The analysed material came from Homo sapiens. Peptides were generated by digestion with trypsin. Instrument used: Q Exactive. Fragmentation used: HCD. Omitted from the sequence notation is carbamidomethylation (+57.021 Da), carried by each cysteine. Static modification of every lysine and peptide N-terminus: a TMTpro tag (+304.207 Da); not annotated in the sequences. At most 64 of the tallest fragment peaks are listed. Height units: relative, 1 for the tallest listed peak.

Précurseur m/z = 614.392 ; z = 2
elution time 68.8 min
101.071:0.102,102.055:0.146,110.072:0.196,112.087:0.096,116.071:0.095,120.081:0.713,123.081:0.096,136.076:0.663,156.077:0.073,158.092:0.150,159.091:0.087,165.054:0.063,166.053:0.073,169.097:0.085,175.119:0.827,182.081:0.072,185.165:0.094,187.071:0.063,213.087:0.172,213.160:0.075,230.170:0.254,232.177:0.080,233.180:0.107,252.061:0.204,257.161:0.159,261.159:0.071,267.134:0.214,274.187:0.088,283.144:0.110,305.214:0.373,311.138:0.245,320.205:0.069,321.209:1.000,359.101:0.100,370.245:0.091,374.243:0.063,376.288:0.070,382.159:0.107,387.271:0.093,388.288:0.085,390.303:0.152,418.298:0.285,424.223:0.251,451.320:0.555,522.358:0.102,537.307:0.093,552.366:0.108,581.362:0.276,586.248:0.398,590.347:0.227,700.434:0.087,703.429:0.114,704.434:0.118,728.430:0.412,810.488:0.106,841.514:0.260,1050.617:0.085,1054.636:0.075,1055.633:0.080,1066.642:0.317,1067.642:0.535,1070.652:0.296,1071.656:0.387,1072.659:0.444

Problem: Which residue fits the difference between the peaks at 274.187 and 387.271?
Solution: Observed 113.084, residue mass 113.084, matched to leucine or isoleucine (L/I).

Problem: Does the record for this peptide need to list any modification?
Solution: None to report.

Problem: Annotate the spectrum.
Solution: y1 (175.119); F immonium (120.081); Y immonium (136.076); b3 (728.430); cleaved tag (305.214); b1 (418.298); b2 (581.362); b4 (841.514); int. YFL (424.223); y2-NH3 (257.161); a1 (390.303); y1-NH3 (158.092); y6 (810.488); R-NH3 immonium (112.087); y3 (387.271); int. YFLL (537.307); y3-NH3 (370.245); y2 (274.187); a3 (700.434); int. FLL (374.243)

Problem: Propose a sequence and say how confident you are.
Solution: IYFLLVR (very strong)

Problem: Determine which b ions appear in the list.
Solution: b1, b2, b3 and b4.

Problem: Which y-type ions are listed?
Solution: y1, y2, y3 and y6.

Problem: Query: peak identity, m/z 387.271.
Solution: The signal at m/z 387.271 corresponds to y3, namely the last 3 residues (LVR), charge 1+.

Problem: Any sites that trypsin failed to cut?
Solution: No missed sites.